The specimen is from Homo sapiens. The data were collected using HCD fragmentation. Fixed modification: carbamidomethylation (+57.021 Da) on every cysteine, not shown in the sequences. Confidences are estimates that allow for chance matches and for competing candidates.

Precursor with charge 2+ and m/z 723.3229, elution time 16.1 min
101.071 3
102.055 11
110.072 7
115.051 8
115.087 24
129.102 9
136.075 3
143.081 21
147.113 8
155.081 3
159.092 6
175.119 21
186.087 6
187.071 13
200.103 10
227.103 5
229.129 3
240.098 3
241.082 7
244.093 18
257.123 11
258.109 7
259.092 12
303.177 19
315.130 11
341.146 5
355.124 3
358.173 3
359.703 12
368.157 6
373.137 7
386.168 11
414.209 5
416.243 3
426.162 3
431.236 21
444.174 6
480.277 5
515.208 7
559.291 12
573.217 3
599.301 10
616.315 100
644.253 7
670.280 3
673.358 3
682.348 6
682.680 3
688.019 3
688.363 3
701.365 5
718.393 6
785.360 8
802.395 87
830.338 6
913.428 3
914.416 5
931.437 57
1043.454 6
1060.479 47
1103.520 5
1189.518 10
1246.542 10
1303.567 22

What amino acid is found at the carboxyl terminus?
Arginine, R.

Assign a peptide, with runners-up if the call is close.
{"AAGGEEEWGQQQR": "confident"}

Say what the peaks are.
{"imm Q": 101.071, "imm E": 102.055, "int(GG)": 115.051, "a2+": 115.087, "b2+": 143.081, "imm W": 159.092, "y1+": 175.119, "int(GQ)": 186.087, "int(GE)": 187.071, "b3+": 200.103, "a4+": 229.129, "int(EE-H2O)": 241.082, "int(GGE)": 244.093, "b4+": 257.123, "int(EE)": 259.092, "y2+": 303.177, "int(AGGE)": 315.130, "a5+": 358.173, "b5-H2O+": 368.157, "int(GGEE)": 373.137, "b5+": 386.168, "y3-NH3+": 414.209, "y3+": 431.236, "b6+": 515.208, "y4+": 559.291, "y5+": 616.315, "b7+": 644.253, "y6+": 802.395, "b8+": 830.338, "y7-H2O+": 913.428, "y7-NH3+": 914.416, "y7+": 931.437, "y8-NH3+": 1043.454, "y8+": 1060.479, "y9+": 1189.518, "y10+": 1246.542, "y11+": 1303.567}

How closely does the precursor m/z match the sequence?
The m/z should be 723.3238 in theory, so the error is -1.3 ppm.